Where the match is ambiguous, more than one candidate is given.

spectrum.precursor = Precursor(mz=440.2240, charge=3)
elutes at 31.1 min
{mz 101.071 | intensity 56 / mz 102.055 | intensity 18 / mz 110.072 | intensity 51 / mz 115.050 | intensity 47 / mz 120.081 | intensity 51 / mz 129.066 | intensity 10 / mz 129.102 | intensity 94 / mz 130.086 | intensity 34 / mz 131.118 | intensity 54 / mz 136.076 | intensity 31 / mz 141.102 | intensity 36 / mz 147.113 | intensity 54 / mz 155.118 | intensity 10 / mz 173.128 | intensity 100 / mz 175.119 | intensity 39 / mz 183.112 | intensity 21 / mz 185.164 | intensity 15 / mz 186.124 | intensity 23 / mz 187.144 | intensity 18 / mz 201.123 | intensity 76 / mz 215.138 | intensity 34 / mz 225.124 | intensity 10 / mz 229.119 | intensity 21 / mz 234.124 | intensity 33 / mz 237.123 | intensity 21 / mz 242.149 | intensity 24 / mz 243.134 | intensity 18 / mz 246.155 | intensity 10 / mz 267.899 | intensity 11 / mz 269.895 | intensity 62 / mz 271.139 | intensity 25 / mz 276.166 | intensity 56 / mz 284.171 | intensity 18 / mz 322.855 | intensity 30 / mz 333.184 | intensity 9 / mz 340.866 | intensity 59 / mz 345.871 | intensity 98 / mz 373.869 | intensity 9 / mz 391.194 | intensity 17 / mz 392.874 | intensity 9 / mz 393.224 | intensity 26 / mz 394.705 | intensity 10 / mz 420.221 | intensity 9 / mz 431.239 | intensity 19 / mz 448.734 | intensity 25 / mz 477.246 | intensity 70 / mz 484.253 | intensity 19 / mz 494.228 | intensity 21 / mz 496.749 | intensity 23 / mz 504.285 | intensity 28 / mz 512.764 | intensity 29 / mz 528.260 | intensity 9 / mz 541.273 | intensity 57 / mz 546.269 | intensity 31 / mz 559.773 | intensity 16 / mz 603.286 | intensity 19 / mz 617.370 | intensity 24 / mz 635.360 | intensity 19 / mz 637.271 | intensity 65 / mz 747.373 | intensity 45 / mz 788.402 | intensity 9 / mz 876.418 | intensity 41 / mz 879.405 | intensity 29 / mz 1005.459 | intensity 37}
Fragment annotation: 175.119: y1, 276.166: y2, 391.194: y3, 747.373: y6, 876.418: y7, 1005.459: y8, 559.773: y9^2, 603.286: y10^2, 201.123: b2, 494.228: y8-H2O^2, 183.112: b2-H2O, 173.128: a2, 102.055: immonium E
Best hit: LSLEEGGK(+114.04)DTR - 99%
Modified residues: a diglycine remnant of ubiquitin on K8; Theoretical neutral mass: 1317.6525 Da; Explained intensity: 24%; Backbone bonds with an ion: 8 of 10; Precursor neutral mass: 1317.650 Da; Stretches of unproven order: G6-K8

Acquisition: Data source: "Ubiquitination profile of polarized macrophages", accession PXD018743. Material from Mus musculus was analysed. Sample conditions: material: macrophages; treatment: interleukin-4; extract: K-ε-GG ubiquitin remnant peptide enrichment. The peptides result from digestion with trypsin. Acquisition: HCD on Q Exactive.